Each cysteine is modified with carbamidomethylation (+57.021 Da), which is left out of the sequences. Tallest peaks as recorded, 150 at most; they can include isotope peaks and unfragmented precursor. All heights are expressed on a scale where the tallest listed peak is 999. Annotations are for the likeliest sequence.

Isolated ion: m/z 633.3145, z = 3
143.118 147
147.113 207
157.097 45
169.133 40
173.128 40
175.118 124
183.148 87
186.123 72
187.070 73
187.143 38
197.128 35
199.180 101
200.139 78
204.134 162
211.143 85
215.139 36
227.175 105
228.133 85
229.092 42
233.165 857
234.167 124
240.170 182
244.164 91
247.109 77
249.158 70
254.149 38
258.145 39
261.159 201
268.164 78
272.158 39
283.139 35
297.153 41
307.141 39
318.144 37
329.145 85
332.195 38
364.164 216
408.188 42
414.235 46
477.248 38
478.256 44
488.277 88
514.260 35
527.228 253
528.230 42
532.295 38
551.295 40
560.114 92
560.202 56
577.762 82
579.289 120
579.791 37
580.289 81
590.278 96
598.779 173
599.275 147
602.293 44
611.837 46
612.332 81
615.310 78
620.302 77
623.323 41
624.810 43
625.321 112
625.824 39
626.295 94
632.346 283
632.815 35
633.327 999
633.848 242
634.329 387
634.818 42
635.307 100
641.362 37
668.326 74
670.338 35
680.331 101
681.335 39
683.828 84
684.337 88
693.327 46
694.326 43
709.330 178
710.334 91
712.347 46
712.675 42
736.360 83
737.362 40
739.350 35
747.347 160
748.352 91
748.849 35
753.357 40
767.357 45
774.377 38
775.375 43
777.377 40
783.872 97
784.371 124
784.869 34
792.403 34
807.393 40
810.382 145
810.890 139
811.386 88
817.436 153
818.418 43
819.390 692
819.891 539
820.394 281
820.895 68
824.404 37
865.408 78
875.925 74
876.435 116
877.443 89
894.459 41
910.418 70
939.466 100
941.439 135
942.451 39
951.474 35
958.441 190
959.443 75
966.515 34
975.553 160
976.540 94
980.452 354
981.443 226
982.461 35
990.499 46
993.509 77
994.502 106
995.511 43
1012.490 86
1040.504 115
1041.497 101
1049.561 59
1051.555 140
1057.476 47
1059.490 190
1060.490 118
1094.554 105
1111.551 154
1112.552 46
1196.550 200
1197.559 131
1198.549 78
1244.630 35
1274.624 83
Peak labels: 147.113 is y1 +K, 204.134 is y2 +G, 364.164 is y3 +C, 527.228 is y4 +Y, 626.295 is y5 +V, 958.441 is y8 +GQF, 1059.490 is y9 +T, 1196.550 is y10 +H, 598.779 is y10^2, 683.828 is y12^2 +GI, 783.872 is y14^2 +AE, 819.390 is y15^2 +A, 875.925 is y16^2 +I, 261.159 is b2 +FI, 332.195 is b3 +A, 186.123 is y2-H2O, 739.350 is y13-H2O^2, 810.382 is y15-H2O^2, 514.260 is b5-H2O, 233.165 is a2, 329.145 is int. AAEG, 234.167 is a2 iso1, 528.230 is y4 iso1, 784.371 is y14^2 iso1, 784.869 is y14^2 iso2, 810.890 is y15-H2O^2 iso1, 811.386 is y15-H2O^2 iso2, 819.891 is y15^2 iso1, 820.394 is y15^2 iso2, 820.895 is y15^2 iso3, 959.443 is y8 iso1, 1060.490 is y9 iso1, 1197.559 is y10 iso1
Assignment: FIAAEGIHTGQFVYCGK, 0.99
Elemental formula: C87H128N22O24S | Monoisotopic mass: 1896.9193 Da | Intensity explained: 36% | Backbone bonds with an ion: 12 of 16 | Observed mass: 1896.922 Da | Residues the ladder does not order: A4-E5, G6-I7, G10-F12

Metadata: The sample was prepared from Homo sapiens. Fragmentation type: HCD.